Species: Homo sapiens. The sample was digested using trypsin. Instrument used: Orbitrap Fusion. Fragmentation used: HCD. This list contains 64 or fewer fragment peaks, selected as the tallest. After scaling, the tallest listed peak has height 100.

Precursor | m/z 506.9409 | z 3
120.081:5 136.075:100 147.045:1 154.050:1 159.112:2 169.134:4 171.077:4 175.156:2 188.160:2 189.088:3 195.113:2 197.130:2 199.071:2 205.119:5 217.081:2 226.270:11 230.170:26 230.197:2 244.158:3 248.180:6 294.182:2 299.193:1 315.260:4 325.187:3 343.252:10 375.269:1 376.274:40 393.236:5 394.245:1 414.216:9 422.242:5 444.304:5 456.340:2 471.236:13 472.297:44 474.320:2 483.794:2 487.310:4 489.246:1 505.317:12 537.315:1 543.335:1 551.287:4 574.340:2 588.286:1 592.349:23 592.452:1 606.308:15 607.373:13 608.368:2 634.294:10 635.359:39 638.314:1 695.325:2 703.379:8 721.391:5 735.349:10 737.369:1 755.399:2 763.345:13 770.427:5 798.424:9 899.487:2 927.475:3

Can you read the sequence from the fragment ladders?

The precursor, m/z 506.9409 with charge state 3+, has neutral mass 1517.801 Da.

The y ions, taken from the C-terminus, build up from water plus a proton (19.018):
y1 376.274: +357.256 = K(+229.16)
y2 505.317: +129.043 = E
y3 592.349: +87.032 = S
y4 721.391: +129.042 = E
Step from the final y ion to the whole peptide (MH+): 797.42 = an open gap

b series, N-terminal end first, starting from the mass of a proton (1.007):
b1 343.252: +342.245 = L/I with the terminal +229.16
b2 472.297: +129.045 = E
b3 635.359: +163.062 = Y
b4 798.424: +163.065 = Y
b5 927.475: +129.051 = E
Remaining mass between the last b ion and MH+ - H2O: 573.32 = an open gap

For the matched peptide, (tmt)-LEYYESEK(tmt), the calculated mass is 1517.802 Da. These steps cannot tell L from I.

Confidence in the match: almost certain
Annotation: immonium Y 136.075; int ES-CO 189.088; int ES-H2O 199.071; int ES 217.081; intact tag 230.170; y2-H2O 2+ 244.158; a1 315.260; b1 343.252; y1 376.274; a2 444.304; b2 472.297; y2-H2O 487.310; y2 505.317; y3-H2O 574.340; y3 592.349; b3 635.359; y4-H2O 703.379; y4 721.391; a4 770.427; b4 798.424; b5 927.475